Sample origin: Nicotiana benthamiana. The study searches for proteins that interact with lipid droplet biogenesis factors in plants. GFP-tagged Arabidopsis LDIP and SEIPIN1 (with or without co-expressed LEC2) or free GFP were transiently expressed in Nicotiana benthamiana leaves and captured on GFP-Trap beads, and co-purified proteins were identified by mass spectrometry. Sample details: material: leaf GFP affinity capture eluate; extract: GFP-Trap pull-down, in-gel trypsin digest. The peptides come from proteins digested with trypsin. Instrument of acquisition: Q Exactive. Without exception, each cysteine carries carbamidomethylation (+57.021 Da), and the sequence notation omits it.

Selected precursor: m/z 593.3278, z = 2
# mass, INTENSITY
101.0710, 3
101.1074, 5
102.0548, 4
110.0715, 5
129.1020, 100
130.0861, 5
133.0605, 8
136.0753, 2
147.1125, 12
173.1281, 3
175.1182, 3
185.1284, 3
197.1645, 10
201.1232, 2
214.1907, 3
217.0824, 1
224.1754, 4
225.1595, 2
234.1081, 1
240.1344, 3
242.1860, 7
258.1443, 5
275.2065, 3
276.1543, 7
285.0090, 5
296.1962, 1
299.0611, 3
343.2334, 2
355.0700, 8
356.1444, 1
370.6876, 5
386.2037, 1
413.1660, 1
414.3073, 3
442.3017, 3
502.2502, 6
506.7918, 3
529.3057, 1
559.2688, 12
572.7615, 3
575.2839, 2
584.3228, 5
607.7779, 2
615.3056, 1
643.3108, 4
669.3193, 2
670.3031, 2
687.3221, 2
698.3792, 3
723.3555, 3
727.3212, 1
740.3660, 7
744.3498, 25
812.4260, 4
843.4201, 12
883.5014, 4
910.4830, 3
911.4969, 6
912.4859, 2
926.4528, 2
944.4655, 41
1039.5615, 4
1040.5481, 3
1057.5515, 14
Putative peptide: KITVGQGPEEK
ID confidence: 0.99
Could also be: nothing close
Modified residues: none
Calculated mass: 1184.6401 Da
Backbone bonds with an ion: 8 of 10
Measured neutral mass: 1184.641 Da
Order not shown by the fragments: G5-Q6, P8-E9
Fragment assignments: 147.1125 (y1) | 276.1543 (y2) | 502.2502 (y4) | 559.2688 (y5) | 744.3498 (y7) | 843.4201 (y8) | 944.4655 (y9) | 1057.5515 (y10) | 242.1860 (b2) | 343.2334 (b3) | 442.3017 (b4) | 129.1020 (y1-18) | 130.0861 (y1-17) | 258.1443 (y2-18) | 669.3193 (y6-18) | 670.3031 (y6-17) | 727.3212 (y7-17) | 926.4528 (y9-18) | 224.1754 (b2-18) | 225.1595 (b2-17) | 101.1074 (a1) | 214.1907 (a2) | 414.3073 (a4) | 584.3228 (p-18(2+)) | 173.1281 (int. TV-28) | 201.1232 (int. TV) | 356.1444 (int. PEE) | 386.2037 (int. TVGQ) | 413.1660 (int. GPEE) | 101.0710 (imm. Q) | 102.0548 (imm. E)